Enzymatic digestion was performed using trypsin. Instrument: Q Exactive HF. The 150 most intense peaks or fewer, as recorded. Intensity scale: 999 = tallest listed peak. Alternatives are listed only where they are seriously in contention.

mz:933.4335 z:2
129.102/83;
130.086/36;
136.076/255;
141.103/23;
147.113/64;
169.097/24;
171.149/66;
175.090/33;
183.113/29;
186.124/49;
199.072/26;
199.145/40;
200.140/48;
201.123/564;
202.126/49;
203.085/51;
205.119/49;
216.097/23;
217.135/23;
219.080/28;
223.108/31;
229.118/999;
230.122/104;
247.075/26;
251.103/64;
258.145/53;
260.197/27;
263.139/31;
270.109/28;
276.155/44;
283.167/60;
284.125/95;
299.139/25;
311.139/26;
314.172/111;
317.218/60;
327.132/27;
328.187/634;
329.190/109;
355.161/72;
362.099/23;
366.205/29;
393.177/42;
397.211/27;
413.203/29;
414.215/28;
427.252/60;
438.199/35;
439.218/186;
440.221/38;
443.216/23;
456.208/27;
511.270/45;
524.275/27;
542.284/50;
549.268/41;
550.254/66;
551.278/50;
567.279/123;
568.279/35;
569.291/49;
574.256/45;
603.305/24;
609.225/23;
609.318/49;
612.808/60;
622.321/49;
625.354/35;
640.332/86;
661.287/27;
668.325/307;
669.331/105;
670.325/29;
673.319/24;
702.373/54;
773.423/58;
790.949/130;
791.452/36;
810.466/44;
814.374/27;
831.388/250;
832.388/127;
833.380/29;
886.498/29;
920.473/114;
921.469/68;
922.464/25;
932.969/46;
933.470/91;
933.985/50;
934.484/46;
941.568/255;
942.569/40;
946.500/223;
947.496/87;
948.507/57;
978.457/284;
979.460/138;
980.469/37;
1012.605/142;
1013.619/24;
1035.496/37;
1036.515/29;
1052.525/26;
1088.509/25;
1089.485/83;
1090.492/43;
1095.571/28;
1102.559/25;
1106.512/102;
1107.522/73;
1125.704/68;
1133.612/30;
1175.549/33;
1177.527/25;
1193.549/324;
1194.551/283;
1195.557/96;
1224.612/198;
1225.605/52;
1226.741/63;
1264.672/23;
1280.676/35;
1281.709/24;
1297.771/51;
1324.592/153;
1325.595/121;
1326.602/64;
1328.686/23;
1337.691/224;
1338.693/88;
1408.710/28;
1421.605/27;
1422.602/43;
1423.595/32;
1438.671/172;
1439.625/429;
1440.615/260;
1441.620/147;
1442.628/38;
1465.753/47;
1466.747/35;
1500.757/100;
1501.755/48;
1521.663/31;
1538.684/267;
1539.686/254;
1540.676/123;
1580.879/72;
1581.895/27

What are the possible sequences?
DLVVDMSQFYTQYEK [0.99]

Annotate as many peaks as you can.
y1-H2O 129.102 | y1-NH3 130.086 | Imm-Y 136.076 | y1 147.113 | int(VV-CO) 171.149 | int(VV) 199.145 | a2 201.123 | a2 isotope 202.126 | int(SQ) 216.097 | int(MS) 219.080 | b2 229.118 | b2 isotope 230.122 | int(DM) 247.075 | y2-H2O 258.145 | y2 276.155 | int(FY) 311.139 | int(VVD) 314.172 | b3 328.187 | b3 isotope 329.190 | int(YTQ) 393.177 | b4 427.252 | y3 439.218 | y3 isotope 440.221 | b5-H2O 524.275 | b5 542.284 | y4-H2O 549.268 | y4-NH3 550.254 | y4 567.279 | y4 isotope 568.279 | y5 668.325 | y5 isotope 669.331 | b6 673.319 | y6 831.388 | y6 isotope 832.388 | y7 978.457 | y7 isotope 979.460 | y7 2nd isotope 980.469 | y8-H2O 1088.509 | y8-NH3 1089.485 | y8-NH3 isotope 1090.492 | y8 1106.512 | y8 isotope 1107.522 | y9-H2O 1175.549 | y9 1193.549 | y9 isotope 1194.551 | y9 2nd isotope 1195.557 | y10 1324.592 | y10 isotope 1325.595 | y10 2nd isotope 1326.602 | y11-H2O 1421.605 | y11-NH3 1422.602 | y11-NH3 isotope 1423.595 | y11 1439.625 | y12-NH3 1521.663 | y12 1538.684 | y12 isotope 1539.686

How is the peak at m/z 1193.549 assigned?
You are looking at y9 at m/z 1193.549, which corresponds to the last 9 residues (SQFYTQYEK), charge 1+.

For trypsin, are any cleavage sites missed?
Zero missed sites.